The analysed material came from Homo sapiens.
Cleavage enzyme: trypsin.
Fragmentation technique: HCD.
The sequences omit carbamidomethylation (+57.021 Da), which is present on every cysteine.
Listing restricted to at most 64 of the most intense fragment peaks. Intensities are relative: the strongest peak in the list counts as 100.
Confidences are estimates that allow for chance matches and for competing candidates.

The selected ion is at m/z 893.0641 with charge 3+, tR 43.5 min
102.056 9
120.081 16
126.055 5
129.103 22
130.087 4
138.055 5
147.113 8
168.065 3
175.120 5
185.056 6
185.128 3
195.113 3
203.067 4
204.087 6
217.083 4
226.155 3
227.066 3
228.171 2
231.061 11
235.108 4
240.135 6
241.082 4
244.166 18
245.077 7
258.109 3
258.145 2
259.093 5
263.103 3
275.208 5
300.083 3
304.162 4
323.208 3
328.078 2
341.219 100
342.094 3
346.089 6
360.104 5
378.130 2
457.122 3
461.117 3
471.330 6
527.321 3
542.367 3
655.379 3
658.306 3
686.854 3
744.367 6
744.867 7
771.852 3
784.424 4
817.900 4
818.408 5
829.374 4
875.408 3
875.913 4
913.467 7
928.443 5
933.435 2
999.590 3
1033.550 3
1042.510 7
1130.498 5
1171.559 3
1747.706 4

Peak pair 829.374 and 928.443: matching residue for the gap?
The gap comes to 99.069. The residue that fits is valine (V), residue mass 99.068.

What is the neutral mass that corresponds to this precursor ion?
Mass (neutral) 2676.170 Da, computed as (m/z − 1.00728) × 3.

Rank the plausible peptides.
EKDVADGNVSDFDNEEEEQSVPPK - 99%

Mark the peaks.
102.056 -> a1; 120.081 -> imm F; 129.103 -> y1-H2O; 130.087 -> y1-NH3; 147.113 -> y1; 185.056 -> int(SD-H2O); 195.113 -> int(PP); 203.067 -> int(SD); 226.155 -> y2-H2O; 235.108 -> int(DF-CO); 240.135 -> b2-H2O; 241.082 -> int(EE-H2O); 244.166 -> y2; 258.109 -> int(EQ); 258.145 -> b2; 259.093 -> int(EE); 263.103 -> int(DF); 323.208 -> y3-H2O; 341.219 -> y3; 378.130 -> int(DFD); 527.321 -> y5; 655.379 -> y6; 658.306 -> b6; 784.424 -> y7; 829.374 -> b8; 913.467 -> y8; 928.443 -> b9; 1042.510 -> y9; 1130.498 -> b11; 1171.559 -> y10; 1747.706 -> b16-NH3

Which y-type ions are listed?
y1, y2, y3, y5, y6, y7, y8, y9 and y10.

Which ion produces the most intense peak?
m/z 341.219 represents y3, namely the last 3 residues (PPK), charge 1+.

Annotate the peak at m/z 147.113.
The annotation at m/z 147.113 is y1, which stands for the last residue (K), charge 1+.

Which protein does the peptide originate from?
TELO2-interacting protein 1 homolog (TTI1, O43156), residues 819 to 842.